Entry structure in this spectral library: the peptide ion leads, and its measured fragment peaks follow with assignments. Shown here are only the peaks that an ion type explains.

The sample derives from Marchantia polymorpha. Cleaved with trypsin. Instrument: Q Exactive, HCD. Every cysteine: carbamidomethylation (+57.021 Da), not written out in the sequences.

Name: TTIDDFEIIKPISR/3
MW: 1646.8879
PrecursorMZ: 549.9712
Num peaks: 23
102.056 14 imm(E)
120.081 100 imm(F)
175.107 69 a2
175.120 18 y1
185.093 21 b2-H2O
203.103 49 b2
298.177 7 b3-H2O
344.147 20 internal IDD
355.269 6 internal IIK
413.781 10 y7++
472.288 76 y4
505.234 7 internal DFEI
507.176 19 internal DDFE
551.831 17 y9++
600.382 39 y5
609.343 18 y10++
637.345 8 b11++
666.864 64 y11++
713.470 50 y6
723.407 46 y12++
773.931 11 y13++
826.547 29 y7
955.580 14 y8
Probability correct: 99%